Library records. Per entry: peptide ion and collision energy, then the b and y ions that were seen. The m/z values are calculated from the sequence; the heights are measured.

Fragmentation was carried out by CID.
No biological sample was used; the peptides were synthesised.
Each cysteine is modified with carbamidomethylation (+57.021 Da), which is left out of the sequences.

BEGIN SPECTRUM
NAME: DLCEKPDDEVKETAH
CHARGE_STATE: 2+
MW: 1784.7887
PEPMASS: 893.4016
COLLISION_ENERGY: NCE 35
"Product m/z","Height","Ion"
"1140.517","100","y_10"
"835.888","38","y_14^2"
"813.410","27","y_7"
"973.393","25","b_8"
"815.867","21","b_14^2"
"858.366","18","b_7"
"779.346","17","y_13^2"
"1630.726","17","b_14"
"928.437","15","y_8"
"518.192","13","b_4"
"1268.612","10","y_11"
"1201.504","10","b_10"
"684.367","10","y_6"
"389.149","9","b_3"
"1329.599","8","b_11"
"585.299","7","y_5"
"1102.436","6","b_9"
"1397.654","5","y_12"
"743.339","5","b_6"
"1559.689","5","b_13"
"780.348","4","b_13^2"
"665.303","4","b_11^2"
"328.162","4","y_3"
"634.810","4","y_11^2"
"457.204","4","y_4"
"729.824","3","b_12^2"
"699.331","3","y_12^2"
"570.762","3","y_10^2"
"1458.642","3","b_12"
"1043.464","3","y_9"
"646.286","2","b_5"
"522.236","1","y_9^2"
"1557.685","1","y_13"
"601.256","1","b_10^2"
"487.200","1","b_8^2"
END SPECTRUM

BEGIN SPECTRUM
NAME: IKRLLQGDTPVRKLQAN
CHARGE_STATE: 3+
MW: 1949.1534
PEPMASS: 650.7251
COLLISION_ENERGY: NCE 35
"Product m/z","Height","Ion"
"513.806","100","y_9^2"
"924.562","54","b_8"
"925.558","31","y_8"
"571.320","11","y_10^2"
"874.039","10","b_15^2"
"462.785","10","b_8^2"
"463.283","10","y_8^2"
"909.557","8","b_16^2"
"624.456","7","b_5"
"809.536","6","b_7"
"810.009","6","b_14^2"
"753.467","5","b_13^2"
"242.186","5","b_2"
"611.369","4","b_11^2"
"573.336","4","y_5"
"1025.610","3","b_9"
"729.437","3","y_6"
"398.287","3","b_3"
"776.944","2","y_14^2"
"854.995","2","y_15^2"
"689.420","2","b_12^2"
"1026.605","2","y_9"
"828.505","2","y_7"
"511.371","2","b_4"
"752.514","2","b_6"
"405.271","2","b_7^2"
"919.042","2","y_16^2"
"414.756","1","y_7^2"
"445.241","1","y_4"
"332.156","1","y_3"
"720.402","1","y_13^2"
"376.761","1","b_6^2"
"365.222","1","y_6^2"
"663.860","1","y_12^2"
"287.171","1","y_5^2"
"204.098","1","y_2"
"1221.731","1","b_11"
"1122.663","1","b_10"
"256.189","1","b_4^2"
END SPECTRUM

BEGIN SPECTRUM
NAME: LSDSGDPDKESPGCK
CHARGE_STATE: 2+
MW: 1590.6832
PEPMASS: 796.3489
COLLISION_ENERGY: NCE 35
"Product m/z","Height","Ion"
"1017.467","100","y_9"
"638.777","50","y_12^2"
"787.310","37","b_8"
"461.218","27","y_4"
"575.231","24","b_6"
"1131.480","23","b_11"
"548.250","19","y_5"
"696.291","18","y_13^2"
"1132.494","14","y_10"
"805.387","14","y_7"
"509.237","13","y_9^2"
"739.807","12","y_14^2"
"1044.448","11","b_10"
"677.292","8","y_6"
"1189.515","6","y_11"
"307.143","4","y_2"
"364.165","4","y_3"
"403.182","3","b_4"
"403.197","3","y_7^2"
"1445.585","3","b_14"
"920.414","3","y_8"
"915.405","2","b_9"
"1276.547","2","y_12"
"595.261","2","y_11^2"
"723.296","2","b_14^2"
"1285.554","2","b_13"
"460.204","1","b_5"
"1228.533","1","b_12"
"1391.574","1","y_13"
"316.150","1","b_3"
"566.751","1","y_10^2"
"672.284","1","b_7"
"643.281","1","b_13^2"
"614.770","1","b_12^2"
"1478.606","1","y_14"
"458.206","1","b_9^2"
END SPECTRUM

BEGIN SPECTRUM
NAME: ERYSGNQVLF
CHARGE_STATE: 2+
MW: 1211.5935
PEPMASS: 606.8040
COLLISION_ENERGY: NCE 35
"Product m/z","Height","Ion"
"524.265","100","b_9^2"
"934.438","44","b_8"
"467.723","32","b_8^2"
"279.170","21","y_2"
"1047.522","10","b_9"
"835.369","8","b_7"
"418.188","3","b_7^2"
"707.311","2","b_6"
"449.214","2","b_3"
"378.239","2","y_3"
"927.457","2","y_8"
"536.246","2","b_4"
"286.151","2","b_2"
"764.394","1","y_7"
"593.268","1","b_5"
"677.362","1","y_6"
"542.283","1","y_9^2"
"620.340","1","y_5"
"354.159","1","b_6^2"
"297.138","1","b_5^2"
"1083.558","1","y_9"
"166.086","1","y_1"
END SPECTRUM

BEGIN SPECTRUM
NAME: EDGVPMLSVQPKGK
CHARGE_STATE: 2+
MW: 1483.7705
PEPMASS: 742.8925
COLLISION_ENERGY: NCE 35
"Product m/z","Height","Ion"
"1084.618","100","y_10"
"542.813","44","y_10^2"
"620.858","25","y_12^2"
"429.282","15","y_4"
"401.167","8","b_4"
"856.525","8","y_8"
"1056.503","7","b_10"
"656.409","5","y_6"
"678.371","5","y_13^2"
"302.098","4","b_3"
"557.341","3","y_5"
"669.840","2","b_13^2"
"629.260","2","b_6"
"987.566","2","y_9"
"928.444","2","b_9"
"1338.672","1","b_13"
"1281.651","1","b_12"
"592.347","1","y_11^2"
"498.219","1","b_5"
"332.229","1","y_3"
"829.376","1","b_8"
"245.077","1","b_2"
"1240.708","1","y_12"
"1153.556","1","b_11"
"1355.735","1","y_13"
"641.329","1","b_12^2"
"372.224","1","y_7^2"
"494.286","1","y_9^2"
"1183.687","1","y_11"
"743.441","1","y_7"
END SPECTRUM

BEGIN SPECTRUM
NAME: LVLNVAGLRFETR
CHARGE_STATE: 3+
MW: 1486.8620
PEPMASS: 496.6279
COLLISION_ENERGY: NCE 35
"Product m/z","Height","Ion"
"638.362","100","y_11^2"
"581.820","10","y_10^2"
"213.160","8","b_2"
"475.264","6","y_8^2"
"687.896","5","y_12^2"
"439.746","4","y_7^2"
"440.287","4","b_4"
"610.392","2","b_6"
"524.799","2","y_9^2"
"411.235","1","y_6^2"
"276.167","1","y_2"
"326.244","1","b_3"
"539.355","1","b_5"
"552.278","1","y_4"
"354.693","1","y_5^2"
"606.859","1","b_11^2"
"175.119","1","y_1"
"405.209","1","y_3"
"657.382","1","b_12^2"
"667.414","1","b_7"
"542.337","1","b_10^2"
"708.379","1","y_5"
"780.498","1","b_8"
"821.463","1","y_6"
"878.484","1","y_7"
"203.108","1","y_3^2"
"949.521","1","y_8"
"936.599","1","b_9"
END SPECTRUM

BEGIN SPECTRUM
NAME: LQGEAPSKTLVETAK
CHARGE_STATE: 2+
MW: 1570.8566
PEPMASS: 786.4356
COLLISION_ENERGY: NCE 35
"Product m/z","Height","Ion"
"1073.620","100","y_10"
"665.864","67","y_13^2"
"1144.657","33","y_11"
"1330.721","30","y_13"
"729.894","27","y_14^2"
"572.832","21","y_11^2"
"1253.674","12","b_12"
"761.440","12","y_7"
"1124.631","12","b_11"
"499.251","9","b_5"
"319.198","8","y_3"
"537.314","8","y_10^2"
"448.240","8","y_4"
"677.864","7","b_13^2"
"242.150","7","b_2"
"1425.758","6","b_14"
"428.214","6","b_4"
"596.304","5","b_6"
"713.383","5","b_14^2"
"889.535","5","y_8"
"976.567","5","y_9"
"627.340","5","b_12^2"
"660.393","5","y_6"
"1354.721","5","b_13"
"637.354","5","y_12^2"
"912.479","4","b_9"
"1025.563","4","b_10"
"547.309","4","y_5"
"513.285","4","b_10^2"
"299.171","3","b_3"
"811.431","3","b_8"
"1273.700","3","y_12"
"445.271","2","y_8^2"
"683.336","2","b_7"
"381.224","1","y_7^2"
"406.219","1","b_8^2"
"1458.780","1","y_14"
END SPECTRUM

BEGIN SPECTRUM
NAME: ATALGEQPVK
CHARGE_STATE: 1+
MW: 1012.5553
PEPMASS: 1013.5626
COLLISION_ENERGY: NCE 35
"Product m/z","Height","Ion"
"657.357","100","y_6"
"343.234","95","y_3"
"770.441","91","y_7"
"841.478","86","y_8"
"671.336","79","b_7"
"867.457","56","b_9"
"471.293","46","y_4"
"543.277","44","b_6"
"600.335","33","y_5"
"768.389","18","b_8"
"357.213","13","b_4"
"414.235","12","b_5"
"942.525","10","y_9"
END SPECTRUM

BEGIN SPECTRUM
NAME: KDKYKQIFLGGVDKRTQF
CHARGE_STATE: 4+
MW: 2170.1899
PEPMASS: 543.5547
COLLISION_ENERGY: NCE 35
"Product m/z","Height","Ion"
"690.885","100","y_12^2"
"535.287","92","b_4"
"634.343","84","y_11^2"
"340.198","78","y_5^2"
"746.912","77","b_13^2"
"504.267","71","y_9^2"
"643.363","51","y_16^3"
"498.277","44","b_13^3"
"560.809","41","y_10^2"
"754.915","35","y_13^2"
"663.382","28","b_5"
"332.195","19","b_5^2"
"452.766","17","b_7^2"
"526.300","16","b_8^2"
"794.416","14","y_6"
"679.389","13","y_5"
"900.494","13","y_15^2"
"600.665","13","y_15^3"
"669.378","12","b_17^3"
"639.864","11","b_11^2"
"396.224","11","b_6^2"
"551.294","10","y_4"
"475.756","10","y_8^2"
"397.711","10","y_6^2"
"689.398","8","b_12^2"
"626.691","8","b_16^3"
"582.842","7","b_9^2"
"227.134","7","y_5^3"
"611.353","5","b_10^2"
"372.224","5","b_3"
"1007.527","5","y_9"
"388.897","5","b_9^3"
"244.129","5","b_2"
"460.926","5","y_12^3"
"818.962","4","y_14^2"
"166.086","4","y_1"
"423.231","4","y_11^3"
"447.246","3","y_7^2"
"374.208","3","y_10^3"
"395.193","2","y_3"
"317.507","2","y_8^3"
"276.150","2","y_4^2"
"791.441","2","b_6"
"950.505","2","y_8"
"904.525","2","b_7"
"939.533","2","b_16^2"
"268.147","1","b_4^2"
"893.484","1","y_7"
"294.145","1","y_2"
"426.912","1","b_11^3"
"1120.611","1","y_10"
"336.514","1","y_9^3"
"302.180","1","b_7^3"
"1051.594","1","b_8"
"1003.563","1","b_17^2"
"351.203","1","b_8^3"
"546.310","1","y_14^3"
"1267.679","1","y_11"
"298.500","1","y_7^3"
"264.485","1","b_6^3"
"1164.678","1","b_9"
"964.541","1","y_16^2"
"1278.720","1","b_11"
"1377.789","1","b_12"
"179.101","1","b_4^3"
END SPECTRUM